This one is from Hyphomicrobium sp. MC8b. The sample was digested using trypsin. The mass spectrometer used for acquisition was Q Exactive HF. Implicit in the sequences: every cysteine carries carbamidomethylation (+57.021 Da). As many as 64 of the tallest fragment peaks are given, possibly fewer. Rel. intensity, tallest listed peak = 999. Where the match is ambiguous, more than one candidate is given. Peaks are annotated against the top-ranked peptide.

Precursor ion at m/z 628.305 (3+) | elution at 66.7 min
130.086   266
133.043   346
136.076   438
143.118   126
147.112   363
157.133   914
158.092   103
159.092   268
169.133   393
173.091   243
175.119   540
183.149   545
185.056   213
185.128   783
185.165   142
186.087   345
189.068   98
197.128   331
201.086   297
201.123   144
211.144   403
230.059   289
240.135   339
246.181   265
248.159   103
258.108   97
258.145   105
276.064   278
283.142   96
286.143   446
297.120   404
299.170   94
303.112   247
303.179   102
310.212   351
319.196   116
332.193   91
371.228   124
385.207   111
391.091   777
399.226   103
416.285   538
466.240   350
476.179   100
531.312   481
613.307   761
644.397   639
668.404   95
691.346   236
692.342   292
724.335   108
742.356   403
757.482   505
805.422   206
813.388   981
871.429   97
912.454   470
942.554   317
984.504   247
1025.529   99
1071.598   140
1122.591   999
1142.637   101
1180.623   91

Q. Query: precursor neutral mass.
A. 1881.893 Da, from (m/z − 1.00728) × 3.

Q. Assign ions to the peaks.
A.
* 175.119 = y1 +R
* 303.179 = y2 +Q
* 466.240 = y3 +Y
* 613.307 = y4 +F
* 742.356 = y5 +E
* 813.388 = y6 +A
* 912.454 = y7 +V
* 1122.591 = y9 +PL
* 276.064 = b2 +CD
* 391.091 = b3 +D
* 158.092 = y1-NH3
* 724.335 = y5-H2O
* 133.043 = a1
* 310.212 = int PLV
* 371.228 = int LEK
* 136.076 = Imm-Y

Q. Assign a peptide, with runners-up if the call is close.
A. CDDLEKPLVAEFYQR
Posterior probability: 99%
Looks chimeric with: LAEGQIIDGLVK [z=2] - y1 147.112, b2 185.128, y2 246.181, y4 416.285, y5 531.312, y6 644.397, y7 757.482, y9 942.554, y10 1071.598, y11 1142.637